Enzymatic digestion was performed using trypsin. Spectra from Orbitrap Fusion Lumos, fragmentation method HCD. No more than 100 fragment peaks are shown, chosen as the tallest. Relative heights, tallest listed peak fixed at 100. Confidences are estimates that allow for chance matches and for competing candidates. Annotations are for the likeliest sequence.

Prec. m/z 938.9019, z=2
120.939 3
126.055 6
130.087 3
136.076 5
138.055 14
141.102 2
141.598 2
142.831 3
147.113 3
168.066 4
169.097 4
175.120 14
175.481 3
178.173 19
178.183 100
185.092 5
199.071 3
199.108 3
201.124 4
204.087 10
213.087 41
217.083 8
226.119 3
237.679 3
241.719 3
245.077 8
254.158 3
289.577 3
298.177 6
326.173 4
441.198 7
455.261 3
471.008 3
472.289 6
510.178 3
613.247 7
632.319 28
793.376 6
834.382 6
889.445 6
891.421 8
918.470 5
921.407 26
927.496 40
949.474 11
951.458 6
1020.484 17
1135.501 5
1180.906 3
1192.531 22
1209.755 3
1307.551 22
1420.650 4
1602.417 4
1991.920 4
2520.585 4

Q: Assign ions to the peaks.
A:
y1	175.12
y4	472.29
y5	632.32
y7	834.38
y8	921.41
y9	1020.48
y10	1135.50
y11	1192.53
y12	1307.55
y13	1420.65
b2	245.08
y4-NH3	455.26
a2	217.08
int(PTV)	298.18
int(PDI)	326.17
int(PDID)	441.20
int(PDIDGD)	613.25

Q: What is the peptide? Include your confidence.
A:
1. DEPDIDGDVSSDC[+57.0215]PTVR, probability 0.99

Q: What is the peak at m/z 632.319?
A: The ion y5 gives the peak at m/z 632.319; it corresponds to the last 5 residues (CPTVR), charge 1+.